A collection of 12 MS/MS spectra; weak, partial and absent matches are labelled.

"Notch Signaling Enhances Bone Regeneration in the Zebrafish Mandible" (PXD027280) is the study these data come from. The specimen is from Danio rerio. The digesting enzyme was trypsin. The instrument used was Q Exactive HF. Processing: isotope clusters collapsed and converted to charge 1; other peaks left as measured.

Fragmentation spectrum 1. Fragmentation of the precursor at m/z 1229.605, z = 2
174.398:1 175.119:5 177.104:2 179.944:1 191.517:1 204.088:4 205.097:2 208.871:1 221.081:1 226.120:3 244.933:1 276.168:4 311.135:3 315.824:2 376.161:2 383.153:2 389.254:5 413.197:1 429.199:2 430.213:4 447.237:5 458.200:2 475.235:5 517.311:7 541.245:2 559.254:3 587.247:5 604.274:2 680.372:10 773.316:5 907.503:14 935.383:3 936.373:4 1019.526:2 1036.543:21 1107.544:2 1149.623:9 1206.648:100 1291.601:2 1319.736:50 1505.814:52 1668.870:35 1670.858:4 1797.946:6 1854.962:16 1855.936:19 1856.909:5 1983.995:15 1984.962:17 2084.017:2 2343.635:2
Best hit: GFGNVEGEYWLGLENLYQLTR
Match confidence: 0.99
Competing matches: none
Chemical formula: C113H164N28O34
Precursor neutral mass: 2457.195 Da
Residues whose order the peaks leave open: G1-F2, G3-N4, N15-L16
What each peak is: 175.119 (y1), 276.168 (y2), 389.254 (y3), 517.311 (y4), 680.372 (y5), 907.503 (y7), 1036.543 (y8), 1149.623 (y9), 1206.648 (y10), 1319.736 (y11), 1505.814 (y12), 1668.870 (y13), 1797.946 (y14), 1854.962 (y15), 1983.995 (y16), 205.097 (b2), 376.161 (b4), 475.235 (b5), 604.274 (b6), 1019.526 (y8-NH3), 458.200 (b5-NH3), 587.247 (b6-NH3), 773.316 (b8-NH3), 935.383 (b9-H2O), 936.373 (b9-NH3), 177.104 (a2), 447.237 (a5)

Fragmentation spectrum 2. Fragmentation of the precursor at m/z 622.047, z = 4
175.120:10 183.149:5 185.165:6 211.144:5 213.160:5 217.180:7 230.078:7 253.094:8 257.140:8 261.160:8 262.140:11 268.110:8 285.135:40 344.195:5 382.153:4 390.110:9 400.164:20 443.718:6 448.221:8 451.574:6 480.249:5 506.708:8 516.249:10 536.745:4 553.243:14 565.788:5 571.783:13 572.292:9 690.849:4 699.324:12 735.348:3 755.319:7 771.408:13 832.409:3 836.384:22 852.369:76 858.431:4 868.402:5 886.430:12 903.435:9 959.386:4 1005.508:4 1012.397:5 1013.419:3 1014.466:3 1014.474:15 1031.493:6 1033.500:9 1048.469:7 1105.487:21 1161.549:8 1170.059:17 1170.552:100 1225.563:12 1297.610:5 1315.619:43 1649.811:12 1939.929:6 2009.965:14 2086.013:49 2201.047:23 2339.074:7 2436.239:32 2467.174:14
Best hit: FHDHRPGSVHPLGPDHGGHWDK
Match confidence: 0.99
Competing matches: none
Chemical formula: C111H153N37O30
Precursor neutral mass: 2484.159 Da
Residues whose order the peaks leave open: F1-H2, H4-V9, P11-L12, P14-D15, G17-H19
What each peak is: 262.140 (y2), 448.221 (y3), 699.324 (y6), 836.384 (y7), 1048.469 (y9), 1105.487 (y10), 553.243 (y10(2+)), 1315.619 (y12), 2086.013 (y19), 2201.047 (y20), 285.135 (b2), 400.164 (b3), 1033.500 (b9), 1170.552 (b10), 690.849 (b12(2+)), 1649.811 (b15), 2339.074 (b21), 1297.610 (y12-H2O), 382.153 (b3-H2O), 257.140 (a2), 1005.508 (a9), 183.149 (PL-CO internal), 211.144 (PL internal), 253.094 (HD internal), 480.249 (PLGPD internal)

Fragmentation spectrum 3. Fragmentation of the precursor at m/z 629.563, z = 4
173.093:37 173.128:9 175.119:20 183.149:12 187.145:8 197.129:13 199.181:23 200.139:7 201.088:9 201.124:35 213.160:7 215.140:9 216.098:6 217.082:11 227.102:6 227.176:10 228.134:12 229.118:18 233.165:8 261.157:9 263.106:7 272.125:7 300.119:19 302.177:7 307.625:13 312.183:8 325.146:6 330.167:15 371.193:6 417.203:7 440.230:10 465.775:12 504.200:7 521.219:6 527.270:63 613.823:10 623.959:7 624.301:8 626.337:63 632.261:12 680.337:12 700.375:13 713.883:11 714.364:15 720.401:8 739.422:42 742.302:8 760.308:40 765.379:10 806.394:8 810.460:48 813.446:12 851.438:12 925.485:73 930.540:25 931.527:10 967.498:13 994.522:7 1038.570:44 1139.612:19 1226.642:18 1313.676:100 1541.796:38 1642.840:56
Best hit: TAEDSQQLTDISSTLDALVSQHR
Match confidence: 0.99
Competing matches: none
Chemical formula: C103H171N31O42
Precursor neutral mass: 2514.223 Da
Residues whose order the peaks leave open: T1-A2, E3-D4
What each peak is: 175.119 (y1), 312.183 (y2), 440.230 (y3), 527.270 (y4), 626.337 (y5), 739.422 (y6), 810.460 (y7), 925.485 (y8), 1038.570 (y9), 1139.612 (y10), 1226.642 (y11), 613.823 (y11(2+)), 1313.676 (y12), 713.883 (y13(2+)), 1541.796 (y14), 1642.840 (y15), 700.375 (y19(3+)), 173.093 (b2), 504.200 (b5), 632.261 (b6), 760.308 (b7), 742.302 (b7-H2O), 173.128 (IS-CO internal), 187.145 (LT-CO internal), 197.129 (LT-H2O internal), 201.088 (AE internal), 201.124 (IS internal), 213.160 (LV internal), 215.140 (LT internal), 216.098 (SQ internal), 217.082 (TD internal), 229.118 (DI internal), 330.167 (LTD internal)

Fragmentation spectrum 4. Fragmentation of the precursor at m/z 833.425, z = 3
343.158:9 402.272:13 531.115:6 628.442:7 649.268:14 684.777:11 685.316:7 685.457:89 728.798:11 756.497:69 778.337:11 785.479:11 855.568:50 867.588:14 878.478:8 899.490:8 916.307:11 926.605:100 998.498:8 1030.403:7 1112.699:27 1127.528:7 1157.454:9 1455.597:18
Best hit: YC[+57.0215]TFNDDIQGTASVAVAGILAALK
Match confidence: 0.90
Competing matches: none
Chemical formula: C110H176N28O36S
Precursor neutral mass: 2497.253 Da
Residues whose order the peaks leave open: Y1-D7, I8-Q9, G10-A12, S13-V14, A21-K24
What each peak is: 402.272 (y4), 628.442 (y6), 685.457 (y7), 756.497 (y8), 855.568 (y9), 926.605 (y10), 1112.699 (y12), 916.307 (b7), 1157.454 (b9), 1455.597 (b13-H2O)

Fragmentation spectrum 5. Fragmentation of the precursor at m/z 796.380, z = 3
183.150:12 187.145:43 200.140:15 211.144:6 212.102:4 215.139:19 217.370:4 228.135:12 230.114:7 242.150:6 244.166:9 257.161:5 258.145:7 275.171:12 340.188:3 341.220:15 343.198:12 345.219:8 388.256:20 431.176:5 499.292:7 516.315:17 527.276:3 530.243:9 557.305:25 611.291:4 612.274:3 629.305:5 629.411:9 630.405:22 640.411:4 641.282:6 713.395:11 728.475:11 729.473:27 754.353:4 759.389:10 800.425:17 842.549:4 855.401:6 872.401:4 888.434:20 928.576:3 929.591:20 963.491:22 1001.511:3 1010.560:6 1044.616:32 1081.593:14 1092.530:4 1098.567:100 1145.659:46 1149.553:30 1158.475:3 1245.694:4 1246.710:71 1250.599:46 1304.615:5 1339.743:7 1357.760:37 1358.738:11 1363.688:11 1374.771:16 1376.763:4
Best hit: TAEEVVNEGC[+57.0215]SIPIEGEDITPK
Match confidence: 0.90
Competing matches: none
Chemical formula: C100H163N25O40S
Precursor neutral mass: 2386.118 Da
Residues whose order the peaks leave open: T1-E4, N7-E8, G9-I12, G16-I19, P21-K22
What each peak is: 244.166 (y2), 345.219 (y3), 759.389 (y7), 888.434 (y8), 1001.511 (y9), 1098.567 (y10), 431.176 (b4), 530.243 (b5), 629.305 (b6), 872.401 (b8), 1158.475 (b11-H2O)

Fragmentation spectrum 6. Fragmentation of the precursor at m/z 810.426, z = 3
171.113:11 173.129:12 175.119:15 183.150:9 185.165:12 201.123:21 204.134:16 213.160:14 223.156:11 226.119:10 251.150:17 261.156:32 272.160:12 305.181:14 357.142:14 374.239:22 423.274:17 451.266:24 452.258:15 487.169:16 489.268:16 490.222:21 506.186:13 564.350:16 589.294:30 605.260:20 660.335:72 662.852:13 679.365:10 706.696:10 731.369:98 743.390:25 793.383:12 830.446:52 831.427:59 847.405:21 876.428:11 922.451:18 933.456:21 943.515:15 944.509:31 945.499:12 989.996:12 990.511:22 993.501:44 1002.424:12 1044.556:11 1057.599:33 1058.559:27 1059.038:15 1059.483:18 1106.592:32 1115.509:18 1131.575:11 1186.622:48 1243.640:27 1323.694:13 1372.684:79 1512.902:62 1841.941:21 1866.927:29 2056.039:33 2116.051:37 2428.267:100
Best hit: LSIHIDENALHEILNEVDLNK
Match confidence: 0.99
Competing matches: none
Chemical formula: C106H173N29O36
Precursor neutral mass: 2428.256 Da
Residues whose order the peaks leave open: L1-S2, E7-N8, N15-E16, N20-K21
What each peak is: 261.156 (y2), 374.239 (y3), 489.268 (y4), 831.427 (y7), 944.509 (y8), 1057.599 (y9), 1186.622 (y10), 1323.694 (y11), 933.456 (y16(2+)), 989.996 (y17(2+)), 2116.051 (y18), 201.123 (b2), 451.266 (b4), 564.350 (b5), 679.365 (b6), 922.451 (b8), 993.501 (b9), 1106.592 (b10), 1243.640 (b11), 1372.684 (b12), 743.390 (b13(2+)), 1841.941 (b16), 2056.039 (b18), 173.129 (a2), 423.274 (a4), 223.156 (IH-CO internal), 251.150 (IH internal)

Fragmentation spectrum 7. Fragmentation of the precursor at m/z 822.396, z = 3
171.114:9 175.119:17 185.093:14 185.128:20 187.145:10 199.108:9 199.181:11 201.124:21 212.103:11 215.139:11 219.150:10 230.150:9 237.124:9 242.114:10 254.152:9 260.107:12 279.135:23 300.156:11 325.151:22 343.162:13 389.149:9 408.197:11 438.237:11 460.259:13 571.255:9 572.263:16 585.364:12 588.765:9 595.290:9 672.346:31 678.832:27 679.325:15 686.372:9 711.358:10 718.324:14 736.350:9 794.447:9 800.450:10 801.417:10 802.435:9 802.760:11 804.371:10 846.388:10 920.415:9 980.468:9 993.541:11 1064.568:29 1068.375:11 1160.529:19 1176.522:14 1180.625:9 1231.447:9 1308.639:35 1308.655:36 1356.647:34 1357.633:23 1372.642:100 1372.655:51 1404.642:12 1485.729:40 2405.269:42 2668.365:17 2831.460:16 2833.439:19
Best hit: LAM[+15.9949]QEFMILPVGAQNFHEAM[+15.9949]R
Match confidence: 0.85
Competing matches: none
Chemical formula: C108H169N29O31S3
Precursor neutral mass: 2464.166 Da
Residues whose order the peaks leave open: L1-A2, M3-I8, P10-V11, G12-M20
What each peak is: 175.119 (y1), 1176.522 (y10), 588.765 (y10(2+)), 1372.642 (y12), 1485.729 (y13), 185.128 (b2), 980.468 (b8), 1308.639 (y12-CH4SO), 571.255 (b5-H2O), 718.324 (b6-H2O), 254.152 (PVG internal)

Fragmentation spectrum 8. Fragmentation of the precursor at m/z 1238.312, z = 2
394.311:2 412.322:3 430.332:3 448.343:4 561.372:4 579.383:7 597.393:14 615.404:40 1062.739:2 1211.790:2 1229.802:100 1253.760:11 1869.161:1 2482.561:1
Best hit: no peptide assigned
Precursor neutral mass: 2474.609 Da

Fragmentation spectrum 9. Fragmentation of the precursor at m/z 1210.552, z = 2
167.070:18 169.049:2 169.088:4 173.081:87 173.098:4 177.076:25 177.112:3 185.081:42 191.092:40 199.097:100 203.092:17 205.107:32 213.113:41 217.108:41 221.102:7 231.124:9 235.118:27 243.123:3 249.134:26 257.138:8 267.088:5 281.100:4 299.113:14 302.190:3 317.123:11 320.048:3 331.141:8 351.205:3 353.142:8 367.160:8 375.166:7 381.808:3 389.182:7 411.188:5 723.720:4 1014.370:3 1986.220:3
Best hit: no peptide assigned
Precursor neutral mass: 2419.089 Da

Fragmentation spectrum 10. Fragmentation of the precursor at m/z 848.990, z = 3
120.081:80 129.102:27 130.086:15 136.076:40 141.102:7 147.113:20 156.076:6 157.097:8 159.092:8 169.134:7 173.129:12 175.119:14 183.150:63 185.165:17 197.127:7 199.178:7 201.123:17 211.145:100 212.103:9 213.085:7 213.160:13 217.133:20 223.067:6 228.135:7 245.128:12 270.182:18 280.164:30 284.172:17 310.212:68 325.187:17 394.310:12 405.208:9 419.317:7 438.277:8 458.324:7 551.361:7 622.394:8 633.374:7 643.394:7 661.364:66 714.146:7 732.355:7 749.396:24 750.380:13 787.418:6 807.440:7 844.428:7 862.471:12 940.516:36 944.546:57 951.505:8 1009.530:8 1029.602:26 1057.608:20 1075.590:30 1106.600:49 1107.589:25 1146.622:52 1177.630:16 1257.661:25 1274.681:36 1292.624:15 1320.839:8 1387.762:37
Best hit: no peptide assigned
Precursor neutral mass: 2543.948 Da

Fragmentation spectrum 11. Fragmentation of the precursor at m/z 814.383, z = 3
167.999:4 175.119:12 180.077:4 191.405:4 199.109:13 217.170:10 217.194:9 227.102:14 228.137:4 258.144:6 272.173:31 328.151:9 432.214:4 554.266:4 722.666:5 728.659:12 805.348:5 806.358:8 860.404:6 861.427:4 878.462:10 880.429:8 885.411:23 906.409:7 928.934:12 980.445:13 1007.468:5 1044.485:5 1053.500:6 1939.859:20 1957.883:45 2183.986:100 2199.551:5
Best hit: unknown
Precursor neutral mass: 2440.127 Da

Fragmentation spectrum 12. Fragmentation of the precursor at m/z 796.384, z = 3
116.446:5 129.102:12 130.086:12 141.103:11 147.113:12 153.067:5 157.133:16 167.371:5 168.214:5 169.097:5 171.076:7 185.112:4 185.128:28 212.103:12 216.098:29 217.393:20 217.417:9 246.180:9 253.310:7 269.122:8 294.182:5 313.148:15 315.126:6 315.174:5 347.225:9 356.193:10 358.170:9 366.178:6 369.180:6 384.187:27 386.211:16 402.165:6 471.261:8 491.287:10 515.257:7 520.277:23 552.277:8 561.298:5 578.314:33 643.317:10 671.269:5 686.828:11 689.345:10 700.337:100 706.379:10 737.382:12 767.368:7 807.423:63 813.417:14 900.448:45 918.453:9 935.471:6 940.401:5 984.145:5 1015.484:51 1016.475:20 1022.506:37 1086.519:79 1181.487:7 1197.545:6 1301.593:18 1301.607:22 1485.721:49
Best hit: QSPAESGNM[+15.9949]FSIDRATGNVYVK
Match confidence: 0.70
Competing matches: none
Precursor neutral mass: 2386.130 Da
What each peak is: 147.113 (y1), 246.180 (y2), 1086.519 (y20(2+)), 216.098 (b2), 313.148 (b3), 384.187 (b4), 940.401 (b18(2+)), 129.102 (y1-H2O), 130.086 (y1-NH3), 491.287 (y4-NH3), 366.178 (b4-H2O), 356.193 (a4)